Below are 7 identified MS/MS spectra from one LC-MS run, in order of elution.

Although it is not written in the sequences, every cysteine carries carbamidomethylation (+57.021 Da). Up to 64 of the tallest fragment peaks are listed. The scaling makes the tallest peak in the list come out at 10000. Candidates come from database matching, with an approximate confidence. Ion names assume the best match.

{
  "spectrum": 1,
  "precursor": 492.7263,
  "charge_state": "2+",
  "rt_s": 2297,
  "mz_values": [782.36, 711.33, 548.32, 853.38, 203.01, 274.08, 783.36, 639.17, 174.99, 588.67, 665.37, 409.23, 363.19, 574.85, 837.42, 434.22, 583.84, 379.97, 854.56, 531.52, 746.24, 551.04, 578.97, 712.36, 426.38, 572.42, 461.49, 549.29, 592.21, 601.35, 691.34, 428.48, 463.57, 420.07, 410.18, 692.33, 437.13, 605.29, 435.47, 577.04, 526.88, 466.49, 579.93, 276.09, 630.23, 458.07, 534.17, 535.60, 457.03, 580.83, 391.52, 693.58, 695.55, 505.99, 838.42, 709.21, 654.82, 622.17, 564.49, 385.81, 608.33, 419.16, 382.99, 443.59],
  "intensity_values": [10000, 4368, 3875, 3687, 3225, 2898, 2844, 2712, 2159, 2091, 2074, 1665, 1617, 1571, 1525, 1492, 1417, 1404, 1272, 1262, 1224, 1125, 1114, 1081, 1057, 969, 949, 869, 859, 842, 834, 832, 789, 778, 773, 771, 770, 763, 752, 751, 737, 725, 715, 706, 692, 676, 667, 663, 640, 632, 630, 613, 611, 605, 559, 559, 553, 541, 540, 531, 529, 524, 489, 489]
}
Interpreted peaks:
276.09: y2
363.19: y3
434.22: y4
548.32: y5
711.33: y6
782.36: y7
853.38: y8
203.01: b2
274.08: b3
437.13: b4
622.17: b6
709.21: b7
837.42: b8
419.16: b4-H2O
534.17: b5-NH3
605.29: b6-NH3
691.34: b7-H2O
174.99: a2
409.23: a4
549.29: y5 isotope
712.36: y6 isotope
783.36: y7 isotope
838.42: b8 isotope
854.56: y8 isotope
Matches: {"MAAYNASKE": "secure, 99%"}
Monoisotopic mass: 983.4382 Da
Precursor neutral mass: 983.438 Da

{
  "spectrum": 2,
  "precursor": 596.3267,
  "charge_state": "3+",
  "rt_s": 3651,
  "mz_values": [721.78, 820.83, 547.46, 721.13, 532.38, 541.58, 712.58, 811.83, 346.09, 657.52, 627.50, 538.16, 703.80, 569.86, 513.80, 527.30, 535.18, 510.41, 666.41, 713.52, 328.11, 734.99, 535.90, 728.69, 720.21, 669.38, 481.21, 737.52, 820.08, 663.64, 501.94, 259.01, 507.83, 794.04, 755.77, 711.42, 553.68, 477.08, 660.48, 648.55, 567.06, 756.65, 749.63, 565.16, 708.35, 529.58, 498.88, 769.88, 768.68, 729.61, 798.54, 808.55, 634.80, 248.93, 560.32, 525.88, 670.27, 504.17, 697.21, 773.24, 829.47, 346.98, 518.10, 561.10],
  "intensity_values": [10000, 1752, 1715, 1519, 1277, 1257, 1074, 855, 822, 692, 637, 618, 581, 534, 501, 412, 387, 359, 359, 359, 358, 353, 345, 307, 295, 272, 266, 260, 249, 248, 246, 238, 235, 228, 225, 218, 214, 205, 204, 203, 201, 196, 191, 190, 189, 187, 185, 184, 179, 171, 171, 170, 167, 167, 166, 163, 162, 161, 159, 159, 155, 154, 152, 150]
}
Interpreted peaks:
346.09: y3
510.41: y9++
737.52: y13++
794.04: y14++
669.38: b6
657.52: b12++
721.78: b13++
328.11: y3-H2O
712.58: b13-H2O++
547.46: b15+++ or y15-H2O+++
811.83: b15-H2O++ or b15-NH3++
820.83: b15++ or y15-H2O++
Matches: {"(ac)-SALNKIVKRSSSQPTE": "secure, 99%"}
Monoisotopic mass: 1785.9585 Da
Precursor neutral mass: 1785.958 Da

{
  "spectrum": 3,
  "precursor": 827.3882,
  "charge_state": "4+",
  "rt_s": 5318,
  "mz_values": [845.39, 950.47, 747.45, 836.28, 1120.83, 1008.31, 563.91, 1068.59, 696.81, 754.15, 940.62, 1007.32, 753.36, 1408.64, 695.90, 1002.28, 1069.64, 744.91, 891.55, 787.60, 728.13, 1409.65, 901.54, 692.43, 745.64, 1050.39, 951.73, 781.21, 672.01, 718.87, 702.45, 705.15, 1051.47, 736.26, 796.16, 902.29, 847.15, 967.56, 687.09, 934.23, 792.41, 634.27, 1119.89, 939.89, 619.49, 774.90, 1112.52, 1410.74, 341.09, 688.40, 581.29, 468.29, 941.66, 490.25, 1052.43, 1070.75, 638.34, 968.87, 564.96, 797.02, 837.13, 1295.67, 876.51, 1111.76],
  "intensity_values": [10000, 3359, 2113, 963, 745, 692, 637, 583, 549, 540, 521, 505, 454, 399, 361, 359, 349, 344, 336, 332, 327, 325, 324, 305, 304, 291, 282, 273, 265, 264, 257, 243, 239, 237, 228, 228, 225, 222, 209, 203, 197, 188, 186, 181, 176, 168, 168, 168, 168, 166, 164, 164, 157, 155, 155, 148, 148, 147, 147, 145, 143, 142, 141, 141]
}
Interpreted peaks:
702.45: y12++
901.54: y16++
1007.32: y18++
747.45: y20+++
967.56: b9
1068.59: b10
1408.64: b13
1050.39: b10-H2O
1069.64: b10 isotope
1409.65: b13 isotope
Matches: {"TALGFFTDNTPENPLPTSYQVHSHSMKASE": "probable, 90%"}
Monoisotopic mass: 3305.5299 Da
Precursor neutral mass: 3305.524 Da

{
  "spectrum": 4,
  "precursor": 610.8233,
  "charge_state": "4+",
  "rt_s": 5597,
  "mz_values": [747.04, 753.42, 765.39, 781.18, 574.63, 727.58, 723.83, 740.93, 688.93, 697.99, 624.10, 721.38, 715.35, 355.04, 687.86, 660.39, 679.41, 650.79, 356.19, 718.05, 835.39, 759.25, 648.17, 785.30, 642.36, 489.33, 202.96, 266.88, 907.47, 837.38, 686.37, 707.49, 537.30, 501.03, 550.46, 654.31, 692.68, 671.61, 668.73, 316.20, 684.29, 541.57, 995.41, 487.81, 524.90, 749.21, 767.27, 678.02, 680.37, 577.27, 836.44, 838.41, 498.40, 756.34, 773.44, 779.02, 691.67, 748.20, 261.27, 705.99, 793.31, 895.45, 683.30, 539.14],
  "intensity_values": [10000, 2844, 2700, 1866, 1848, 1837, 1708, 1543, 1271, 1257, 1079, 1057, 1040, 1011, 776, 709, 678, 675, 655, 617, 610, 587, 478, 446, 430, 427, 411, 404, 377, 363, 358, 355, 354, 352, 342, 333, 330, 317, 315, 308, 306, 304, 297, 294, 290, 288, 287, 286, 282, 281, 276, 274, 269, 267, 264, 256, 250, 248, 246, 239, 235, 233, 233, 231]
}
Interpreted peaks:
261.27: y2
835.39: y8
574.63: y11++
624.10: y12++
687.86: y13++
723.83: y14++
781.18: y15++
688.93: y19+++
747.04: y21+++
202.96: b2
767.27: b7
995.41: b9
727.58: b21+++
765.39: b22+++
740.93: y21-H2O+++
721.38: y7-NH3 or b21-H2O+++
836.44: y8 isotope
Matches: {"SDSSKFDLDAQVALKPVVHAALE": "secure, 99%"}
Monoisotopic mass: 2439.2646 Da
Precursor neutral mass: 2439.264 Da

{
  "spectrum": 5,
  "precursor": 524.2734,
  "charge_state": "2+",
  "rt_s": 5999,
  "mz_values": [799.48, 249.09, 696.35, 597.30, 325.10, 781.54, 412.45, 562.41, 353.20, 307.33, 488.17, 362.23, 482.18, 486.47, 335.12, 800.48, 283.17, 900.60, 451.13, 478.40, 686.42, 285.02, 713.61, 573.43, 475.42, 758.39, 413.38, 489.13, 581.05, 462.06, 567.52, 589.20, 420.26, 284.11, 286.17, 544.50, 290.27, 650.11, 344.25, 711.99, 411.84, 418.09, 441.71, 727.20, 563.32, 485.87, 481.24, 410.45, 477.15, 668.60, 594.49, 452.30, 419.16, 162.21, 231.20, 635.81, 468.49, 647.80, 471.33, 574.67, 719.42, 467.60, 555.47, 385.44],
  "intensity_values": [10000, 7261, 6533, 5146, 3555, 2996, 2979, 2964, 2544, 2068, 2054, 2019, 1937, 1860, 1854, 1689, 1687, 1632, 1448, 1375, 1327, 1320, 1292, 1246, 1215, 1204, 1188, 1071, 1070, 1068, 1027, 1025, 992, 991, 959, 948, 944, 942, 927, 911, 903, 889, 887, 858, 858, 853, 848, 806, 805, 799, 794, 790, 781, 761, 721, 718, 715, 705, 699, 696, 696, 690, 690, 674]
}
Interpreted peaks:
249.09: y2
362.23: y3
475.42: y4
562.41: y5
758.39: y7
290.27: b3
486.47: b5
573.43: b6
686.42: b7
799.48: b8
900.60: b9
231.20: y2-H2O
344.25: y3-H2O
468.49: b5-H2O
555.47: b6-H2O
668.60: b7-H2O
781.54: b8-H2O
563.32: y5 isotope
800.48: b8 isotope
Matches: {"MGTPVSLITE": "secure, 99%"}
Monoisotopic mass: 1046.5318 Da
Precursor neutral mass: 1046.532 Da

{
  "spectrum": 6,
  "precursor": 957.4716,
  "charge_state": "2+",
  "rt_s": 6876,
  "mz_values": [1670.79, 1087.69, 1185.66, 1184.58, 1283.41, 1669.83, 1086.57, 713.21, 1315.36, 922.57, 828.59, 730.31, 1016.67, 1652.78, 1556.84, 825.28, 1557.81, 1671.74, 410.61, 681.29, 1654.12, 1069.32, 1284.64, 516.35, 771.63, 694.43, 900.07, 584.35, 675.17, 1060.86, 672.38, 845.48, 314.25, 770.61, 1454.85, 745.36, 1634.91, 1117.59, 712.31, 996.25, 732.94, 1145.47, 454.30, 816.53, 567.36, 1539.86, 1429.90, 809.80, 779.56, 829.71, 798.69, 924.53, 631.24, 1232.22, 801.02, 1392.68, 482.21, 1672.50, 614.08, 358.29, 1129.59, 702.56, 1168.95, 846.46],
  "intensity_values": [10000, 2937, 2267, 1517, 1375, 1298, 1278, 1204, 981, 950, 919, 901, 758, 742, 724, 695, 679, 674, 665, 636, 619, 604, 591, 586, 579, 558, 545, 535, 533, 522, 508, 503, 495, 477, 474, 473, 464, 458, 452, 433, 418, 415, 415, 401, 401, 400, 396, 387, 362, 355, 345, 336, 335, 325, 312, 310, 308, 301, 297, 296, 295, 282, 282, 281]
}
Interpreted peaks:
358.29: y3
713.21: y7
828.59: y8
1184.58: y11
1283.41: y12
631.24: b6
730.31: b7
845.48: b8
1086.57: b10
1556.84: b15
1669.83: b16
924.53: y9-NH3
314.25: b3-H2O
712.31: b7-H2O
1539.86: b15-NH3
1652.78: b16-NH3
829.71: y8 isotope
846.46: b8 isotope
1557.81: b15 isotope
Matches: {"TETEAVVDQIDLNGALPE": "probable, 90%"}
Monoisotopic mass: 1912.9266 Da
Precursor neutral mass: 1912.929 Da

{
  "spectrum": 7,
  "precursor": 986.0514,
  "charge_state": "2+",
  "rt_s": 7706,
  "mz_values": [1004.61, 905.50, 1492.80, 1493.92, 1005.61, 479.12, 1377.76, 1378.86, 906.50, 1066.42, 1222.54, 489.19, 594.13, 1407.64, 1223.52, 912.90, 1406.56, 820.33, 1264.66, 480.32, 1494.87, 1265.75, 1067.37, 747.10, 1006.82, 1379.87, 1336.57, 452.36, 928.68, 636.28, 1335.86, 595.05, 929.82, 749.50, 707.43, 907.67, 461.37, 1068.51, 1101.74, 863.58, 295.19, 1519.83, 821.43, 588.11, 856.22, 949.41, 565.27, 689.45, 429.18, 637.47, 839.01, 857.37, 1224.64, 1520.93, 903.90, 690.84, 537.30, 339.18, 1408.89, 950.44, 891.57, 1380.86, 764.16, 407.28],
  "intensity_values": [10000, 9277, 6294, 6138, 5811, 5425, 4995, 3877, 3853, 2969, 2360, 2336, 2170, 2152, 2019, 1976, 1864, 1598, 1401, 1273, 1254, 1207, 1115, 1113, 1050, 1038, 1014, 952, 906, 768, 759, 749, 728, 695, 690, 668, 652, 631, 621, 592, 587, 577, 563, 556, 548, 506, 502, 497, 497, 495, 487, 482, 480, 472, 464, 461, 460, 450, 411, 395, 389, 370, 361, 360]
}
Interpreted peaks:
295.19: y2
479.12: y4
594.13: y5
707.43: y6
1066.42: y9
1222.54: y10
1406.56: y12
1519.83: y13
339.18: b3
452.36: b4
565.27: b5
636.28: b6
749.50: b7
905.50: b8
1004.61: b9
1101.74: b10
1264.66: b11
1377.76: b12
1492.80: b13
747.10: b13++
912.90: b16++
949.41: y8-H2O
537.30: a5
595.05: y5 isotope
906.50: b8 isotope
1005.61: b9 isotope
1067.37: y9 isotope
1223.52: y10 isotope
1265.75: b11 isotope
1378.86: b12 isotope
1493.92: b13 isotope
1520.93: y13 isotope
Matches: {"LPQLIALRVPYLDPSFE": "secure, 99%"}
Monoisotopic mass: 1970.0877 Da
Precursor neutral mass: 1970.088 Da

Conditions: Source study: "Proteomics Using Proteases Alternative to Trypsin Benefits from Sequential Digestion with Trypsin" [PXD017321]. The sample was obtained from Schizosaccharomyces pombe OY26. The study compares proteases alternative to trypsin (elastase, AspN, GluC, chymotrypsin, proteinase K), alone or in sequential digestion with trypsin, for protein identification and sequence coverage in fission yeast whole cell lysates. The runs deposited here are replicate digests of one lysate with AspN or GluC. Proteins were proteolysed with Glu-C. Acquired on LTQ Orbitrap Elite with CID. Fragment m/z values are accurate only to about 0.5.